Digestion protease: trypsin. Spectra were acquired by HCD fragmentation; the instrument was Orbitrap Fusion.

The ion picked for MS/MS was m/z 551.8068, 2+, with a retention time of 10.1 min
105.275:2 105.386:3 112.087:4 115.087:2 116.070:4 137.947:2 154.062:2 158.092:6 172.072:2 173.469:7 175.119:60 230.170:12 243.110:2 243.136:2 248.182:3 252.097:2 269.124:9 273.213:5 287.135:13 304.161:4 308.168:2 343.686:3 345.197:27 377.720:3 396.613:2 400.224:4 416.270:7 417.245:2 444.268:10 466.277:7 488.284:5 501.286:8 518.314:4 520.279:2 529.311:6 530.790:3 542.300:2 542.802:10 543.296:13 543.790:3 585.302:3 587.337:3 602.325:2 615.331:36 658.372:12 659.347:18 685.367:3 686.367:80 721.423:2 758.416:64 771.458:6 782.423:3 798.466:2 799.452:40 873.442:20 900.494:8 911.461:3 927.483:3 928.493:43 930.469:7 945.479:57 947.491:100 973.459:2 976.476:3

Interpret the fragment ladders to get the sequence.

With a charge of 2+, the precursor at m/z 551.8068 amounts to 1101.599 Da as a neutral molecule.

Starting from water plus a proton (19.018), the y series reads from the C-terminus:
y1 175.119: +156.101 = R
y2 304.161: +129.042 = E
y3 417.245: +113.084 = L/I
y4 488.284: +71.039 = A
y5 602.325: +114.041 = N
y6 659.347: +57.022 = G
y7 758.416: +99.069 = V
From the last y ion to the whole peptide (MH+): 344.19 = D with the terminal +229.16

b series (read from the N-terminus; start 1.007, a proton):
b1 345.197: +344.190 = D with the terminal +229.16
b2 444.268: +99.071 = V
b3 501.286: +57.018 = G
b4 615.331: +114.045 = N
b5 686.367: +71.036 = A
b6 799.452: +113.085 = L/I
b7 928.493: +129.041 = E
Step from the final b ion to the whole peptide (MH+ - H2O): 156.10 = R

The matched peptide is [TMT6plex]-DVGNAIER, calculated mass 1101.598 Da. The masses do not tell L from I, so that choice is not read from the ladders.

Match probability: 0.99
Peak labels:
- b5, 686.367
- y7, 758.416
- y1, 175.119
- b7, 928.493
- b6, 799.452
- b4, 615.331
- b1, 345.197
- y6, 659.347
- p-NH3 2+, 543.296
- y2-NH3, 287.135
- intact tag, 230.170
- a5, 658.372
- p-H2O 2+, 542.802
- b2, 444.268
- b3, 501.286
- a7, 900.494
- a2, 416.270
- a6, 771.458
- y1-NH3, 158.092
- y4, 488.284
- Imm-R-NH3, 112.087
- y2, 304.161
- a4, 587.337
- y5-NH3, 585.302
- b7-NH3, 911.461
- b6-NH3, 782.423
- internal GN, 172.072
- internal IE, 243.136
- y5, 602.325
- y3, 417.245
- internal GNA, 243.110